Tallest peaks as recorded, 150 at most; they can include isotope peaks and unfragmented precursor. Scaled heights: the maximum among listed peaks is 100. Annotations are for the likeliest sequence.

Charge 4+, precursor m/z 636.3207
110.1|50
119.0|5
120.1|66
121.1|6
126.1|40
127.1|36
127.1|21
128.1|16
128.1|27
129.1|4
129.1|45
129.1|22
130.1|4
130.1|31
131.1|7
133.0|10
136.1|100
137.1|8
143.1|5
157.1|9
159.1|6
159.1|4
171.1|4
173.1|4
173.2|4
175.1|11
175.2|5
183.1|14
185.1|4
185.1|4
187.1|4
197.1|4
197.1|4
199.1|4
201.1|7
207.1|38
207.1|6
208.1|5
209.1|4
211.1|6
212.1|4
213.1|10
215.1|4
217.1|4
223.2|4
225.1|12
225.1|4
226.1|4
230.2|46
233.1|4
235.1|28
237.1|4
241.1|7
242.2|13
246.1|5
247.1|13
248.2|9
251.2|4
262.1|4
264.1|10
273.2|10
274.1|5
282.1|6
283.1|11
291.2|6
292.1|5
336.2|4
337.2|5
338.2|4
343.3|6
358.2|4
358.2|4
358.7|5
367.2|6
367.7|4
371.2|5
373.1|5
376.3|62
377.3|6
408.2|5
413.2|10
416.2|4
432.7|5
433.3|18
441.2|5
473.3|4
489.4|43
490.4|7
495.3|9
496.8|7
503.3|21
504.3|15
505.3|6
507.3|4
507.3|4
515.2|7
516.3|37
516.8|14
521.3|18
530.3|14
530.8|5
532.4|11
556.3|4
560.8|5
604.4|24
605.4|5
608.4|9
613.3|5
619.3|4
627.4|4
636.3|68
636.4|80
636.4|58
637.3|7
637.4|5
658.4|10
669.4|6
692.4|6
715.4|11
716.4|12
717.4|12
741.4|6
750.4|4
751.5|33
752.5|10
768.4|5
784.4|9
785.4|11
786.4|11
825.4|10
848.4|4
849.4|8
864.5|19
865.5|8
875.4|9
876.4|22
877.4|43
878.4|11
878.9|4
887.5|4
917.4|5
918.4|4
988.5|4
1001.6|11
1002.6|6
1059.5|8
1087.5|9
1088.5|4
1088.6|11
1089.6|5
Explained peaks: [(175.1, "y(1) +R"), (376.3, "y(3) +SN"), (489.4, "y(4) +L"), (604.4, "y(5) +D"), (242.2, "b(2) +IK"), (751.5, "b(6)"), (516.3, "b(8)++ +LS[Phospho]"), (157.1, "y(1)-H2O"), (358.2, "y(3)-H2O"), (1088.6, "y(9)-NH3"), (864.5, "y(7) or b(7)"), (110.1, "immonium H"), (120.1, "immonium F"), (159.1, "immonium W"), (377.3, "y(3) 13C"), (490.4, "y(4) 13C"), (605.4, "y(5) 13C"), (752.5, "b(6) 13C"), (1089.6, "y(9)-NH3 13C")]
Top candidate: IKWVS[Phospho]GLS[Phospho]HPTAIQFIDLSNR [toss-up, 50%]; else IKWVS[Phospho]GLSHPT[Phospho]AIQFIDLSNR [long shot, 35%]
Same sequence; the site is what is uncertain.
Neutral mass: 2541.254 Da

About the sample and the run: Origin (species): Mus musculus. Fragment masses are of low resolution, good to about 0.5 m/z.